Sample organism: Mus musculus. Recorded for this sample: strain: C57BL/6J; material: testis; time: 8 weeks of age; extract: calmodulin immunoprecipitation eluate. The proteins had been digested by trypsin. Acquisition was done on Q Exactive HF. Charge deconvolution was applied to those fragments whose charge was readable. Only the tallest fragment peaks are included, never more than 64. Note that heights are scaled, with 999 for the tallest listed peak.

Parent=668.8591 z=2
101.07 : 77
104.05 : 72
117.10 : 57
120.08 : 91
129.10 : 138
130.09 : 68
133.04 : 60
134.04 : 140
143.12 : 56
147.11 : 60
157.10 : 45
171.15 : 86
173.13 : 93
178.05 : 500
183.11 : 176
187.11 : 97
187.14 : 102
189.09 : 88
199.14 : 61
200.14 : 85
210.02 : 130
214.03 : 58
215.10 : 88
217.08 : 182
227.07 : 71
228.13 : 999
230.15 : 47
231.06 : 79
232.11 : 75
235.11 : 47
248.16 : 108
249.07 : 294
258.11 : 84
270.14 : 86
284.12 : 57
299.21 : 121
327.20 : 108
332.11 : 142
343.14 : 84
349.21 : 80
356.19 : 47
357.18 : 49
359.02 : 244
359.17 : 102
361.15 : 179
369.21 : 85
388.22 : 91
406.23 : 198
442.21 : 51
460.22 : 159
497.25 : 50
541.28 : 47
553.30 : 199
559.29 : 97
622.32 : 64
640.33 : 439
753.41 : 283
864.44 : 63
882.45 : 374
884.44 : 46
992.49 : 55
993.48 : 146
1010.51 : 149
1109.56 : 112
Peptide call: AGVVQEISFGTTK 99%
PTMs: none | Chemical formula: C59H97N15O20 | Theoretical neutral mass: 1335.7034 Da | Mass error: +0.2 ppm | Intensity explained: 52% | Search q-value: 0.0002 | Protein: T-complex protein 1 subunit epsilon (Cct5, P80316)
Marked peaks: 101.07 (a_2); 120.08 (F immonium); 129.10 (y_1-18); 130.09 (y_1-17); 147.11 (y_1); 157.10 (int GV); 171.15 (int VV-28); 199.14 (int VV); 200.14 (a_3); 228.13 (b_3); 230.15 (y_2-18); 235.11 (int SF); 248.16 (y_2); 258.11 (int QE); 299.21 (a_4); 327.20 (b_4); 349.21 (y_3); 357.18 (int VQE); 388.22 (y_4-18); 406.23 (y_4); 553.30 (y_5); 622.32 (y_6-18); 640.33 (y_6); 753.41 (y_7); 864.44 (y_8-18); 882.45 (y_8); 992.49 (y_9-18); 993.48 (y_9-17); 1010.51 (y_9)